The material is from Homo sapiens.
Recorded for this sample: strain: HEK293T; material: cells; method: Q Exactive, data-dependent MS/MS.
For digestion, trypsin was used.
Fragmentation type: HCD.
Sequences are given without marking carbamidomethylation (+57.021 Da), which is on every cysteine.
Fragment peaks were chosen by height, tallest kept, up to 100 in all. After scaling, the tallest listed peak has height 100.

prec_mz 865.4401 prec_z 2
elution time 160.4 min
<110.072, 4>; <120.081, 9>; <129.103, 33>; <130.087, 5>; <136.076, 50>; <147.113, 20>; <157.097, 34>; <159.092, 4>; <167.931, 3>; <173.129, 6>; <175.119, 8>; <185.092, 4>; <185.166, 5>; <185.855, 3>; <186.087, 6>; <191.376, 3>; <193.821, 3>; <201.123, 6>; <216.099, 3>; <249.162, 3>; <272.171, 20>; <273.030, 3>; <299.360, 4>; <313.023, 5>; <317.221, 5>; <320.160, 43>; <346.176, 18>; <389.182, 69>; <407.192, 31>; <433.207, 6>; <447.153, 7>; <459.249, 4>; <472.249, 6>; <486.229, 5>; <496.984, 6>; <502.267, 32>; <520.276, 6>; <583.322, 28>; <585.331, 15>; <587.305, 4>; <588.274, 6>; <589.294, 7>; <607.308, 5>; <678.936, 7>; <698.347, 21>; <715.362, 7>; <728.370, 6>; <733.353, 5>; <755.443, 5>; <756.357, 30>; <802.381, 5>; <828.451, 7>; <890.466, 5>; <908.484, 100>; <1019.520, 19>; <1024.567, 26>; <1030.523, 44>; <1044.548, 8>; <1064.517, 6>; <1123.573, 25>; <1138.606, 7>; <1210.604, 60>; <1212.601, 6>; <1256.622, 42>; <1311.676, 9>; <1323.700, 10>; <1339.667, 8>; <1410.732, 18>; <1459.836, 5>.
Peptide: [+43.0058]-IYSLSSQPIDHEGIK (99%)
Modifications: carbamylation on the N-terminus; Elemental formula: C76H120N20O26; Theoretical neutral mass: 1728.8683 Da; Precursor error: -1.5 ppm; Bond coverage: 10 of 14; Protein's organism: Homo sapiens; Precursor neutral mass: 1728.866 Da
Fragment matches: {"y8": 908.48, "b3-H2O": 389.18, "y11": 1210.60, "imm. Y": 136.08, "b2": 320.16, "b1": 157.10, "a1": 129.10, "b4-H2O": 502.27, "b3": 407.19, "y5": 583.32, "y10": 1123.57, "y6": 698.35, "y1": 147.11, "y9-NH3": 1019.52, "y13": 1410.73, "y12": 1323.70, "b5-H2O": 589.29, "int SL": 201.12, "int SL-CO": 173.13, "b4": 520.28, "b5": 607.31, "y3": 317.22, "y8-H2O": 890.47, "y1-NH3": 130.09, "imm. H": 110.07, "int SQ": 216.10}